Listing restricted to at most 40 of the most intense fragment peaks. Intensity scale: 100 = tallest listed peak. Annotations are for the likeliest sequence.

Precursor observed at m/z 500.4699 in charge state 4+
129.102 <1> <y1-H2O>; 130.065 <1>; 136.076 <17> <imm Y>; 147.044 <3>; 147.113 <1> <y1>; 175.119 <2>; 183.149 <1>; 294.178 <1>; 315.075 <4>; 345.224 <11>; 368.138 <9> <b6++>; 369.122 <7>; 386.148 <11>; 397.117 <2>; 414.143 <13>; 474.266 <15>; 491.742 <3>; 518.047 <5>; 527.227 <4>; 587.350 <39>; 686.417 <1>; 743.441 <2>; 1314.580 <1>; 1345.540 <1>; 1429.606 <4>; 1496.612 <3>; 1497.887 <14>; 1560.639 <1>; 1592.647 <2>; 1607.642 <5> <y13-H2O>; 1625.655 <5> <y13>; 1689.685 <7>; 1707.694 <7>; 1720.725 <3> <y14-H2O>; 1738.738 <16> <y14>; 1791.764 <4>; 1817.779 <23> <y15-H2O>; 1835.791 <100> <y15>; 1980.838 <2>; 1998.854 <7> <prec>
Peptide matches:
#1 YPIEHGIITNWDDMEK with a calcium ion in place of two protons (+37.947 Da) (unlocalised) (uncertain, 40%)
#2 something unlisted (uncertain, 60%)

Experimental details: Sample: Mus musculus. The enzyme used for digestion was trypsin. These spectra were measured on Orbitrap Fusion Lumos. Peaks come from MaxQuant's processed lists, in which most multiply charged fragments are given as 1+.